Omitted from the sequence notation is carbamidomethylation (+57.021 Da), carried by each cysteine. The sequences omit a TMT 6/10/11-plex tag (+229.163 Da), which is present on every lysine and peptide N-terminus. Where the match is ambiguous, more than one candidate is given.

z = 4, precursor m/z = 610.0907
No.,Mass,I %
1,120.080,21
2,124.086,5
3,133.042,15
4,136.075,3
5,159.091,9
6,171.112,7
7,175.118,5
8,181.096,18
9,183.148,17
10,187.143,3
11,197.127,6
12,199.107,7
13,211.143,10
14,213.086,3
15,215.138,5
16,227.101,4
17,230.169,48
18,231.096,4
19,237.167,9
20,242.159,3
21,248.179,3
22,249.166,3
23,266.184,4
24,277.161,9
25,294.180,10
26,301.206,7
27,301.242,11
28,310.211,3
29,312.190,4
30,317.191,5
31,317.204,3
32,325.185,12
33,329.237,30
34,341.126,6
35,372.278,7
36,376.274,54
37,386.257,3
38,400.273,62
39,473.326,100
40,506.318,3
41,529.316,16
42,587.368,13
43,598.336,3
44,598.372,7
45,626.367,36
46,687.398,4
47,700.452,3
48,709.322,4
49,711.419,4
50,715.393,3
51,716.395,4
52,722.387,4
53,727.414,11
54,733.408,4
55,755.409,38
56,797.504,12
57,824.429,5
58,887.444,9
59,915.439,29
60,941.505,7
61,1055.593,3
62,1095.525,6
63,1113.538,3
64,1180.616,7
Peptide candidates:
1. VAPEECPTLLTEAPLNPK 0.99
Modified residues: only the fixed ones
Chemical formula: C103[13C]8H183N23[15N]2O33S
Precursor mass error: -0.1 ppm
Explained intensity: 79%
Cleavages seen: 11 of 17
Precursor neutral mass: 2436.334 Da
Order taken from the database: P3-E4, P7-T8, L9-A13
Peaks accounted for:
  133.04 immonium C(cam)
  171.11 int. PT-CO
  181.10 int. PT-H2O
  183.15 int. PL-CO
  187.14 int. TL-CO
  197.13 int. TL-H2O
  199.11 int. PT
  211.14 int. PL
  213.09 int. TE-H2O
  215.14 int. TL
  227.10 int. PE
  230.17 intact tag
  231.10 int. TE
  237.17 y2++
  294.18 int. PTL-H2O
  301.24 a1
  312.19 int. PTL
  325.19 int. PLN
  329.24 b1
  372.28 a2
  376.27 y1
  400.27 b2
  473.33 y2
  587.37 y3
  598.37 a4
  626.37 b4
  700.45 y4
  727.41 a5
  755.41 b5
  797.50 y5
  887.44 a6
  915.44 b6
  1095.53 b8-H2O
  1113.54 b8

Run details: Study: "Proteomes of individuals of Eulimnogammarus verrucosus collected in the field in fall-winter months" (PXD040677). Seasonal, sex-specific whole-body proteome dynamics of the winter-reproducing Lake Baikal amphipod Eulimnogammarus verrucosus were studied in field-collected adults sampled in September, November, December, January and June. Animals were multiplexed with TMT 10-plex labelling. Sample details: organism: Eulimnogammarus verrucosus; material: whole body; setting: lake littoral, field collected. Cleavage enzyme: trypsin. Which instrument? Q Exactive HF. These are deconvoluted peaks, so an ion of higher charge, the precursor included, can appear at its 1+ m/z.